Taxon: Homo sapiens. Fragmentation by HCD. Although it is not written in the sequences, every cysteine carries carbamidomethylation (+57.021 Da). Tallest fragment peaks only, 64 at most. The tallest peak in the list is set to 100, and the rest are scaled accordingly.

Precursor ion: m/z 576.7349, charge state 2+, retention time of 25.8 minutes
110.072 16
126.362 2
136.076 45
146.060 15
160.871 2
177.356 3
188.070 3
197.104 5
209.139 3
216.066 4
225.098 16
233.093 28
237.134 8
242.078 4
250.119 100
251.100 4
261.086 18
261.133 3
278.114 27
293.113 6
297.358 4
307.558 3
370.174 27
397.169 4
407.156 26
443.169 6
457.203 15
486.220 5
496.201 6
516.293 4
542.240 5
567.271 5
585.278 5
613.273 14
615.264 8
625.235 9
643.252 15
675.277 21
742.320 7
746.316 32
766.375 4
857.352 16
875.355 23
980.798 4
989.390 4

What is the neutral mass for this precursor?
The neutral mass is 1151.455 Da, from (m/z − 1.00728) × 2.

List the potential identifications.
NYEASMSHVD
Est. probability: 99%

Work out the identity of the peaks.
H immonium	110.072
Y immonium	136.076
internal SH-CO	197.104
internal HV-CO	209.139
internal SH	225.098
internal HV	237.134
a2	250.119
b2-NH3	261.086
b2	278.114
internal YE	293.113
y3	370.174
b3	407.156
internal SMSH	443.169
y4	457.203
y6	675.277
y7	746.316
y8-H2O	857.352
y8	875.355

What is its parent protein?
Inositol polyphosphate-5-phosphatase A (INPP5A, Q14642), residues 60 to 69.

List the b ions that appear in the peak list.
b2 and b3.

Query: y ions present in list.
y3, y4, y6, y7 and y8.

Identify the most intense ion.
m/z 250.119 is labelled a2, which refers to the first 2 residues (NY), charge 1+, minus CO.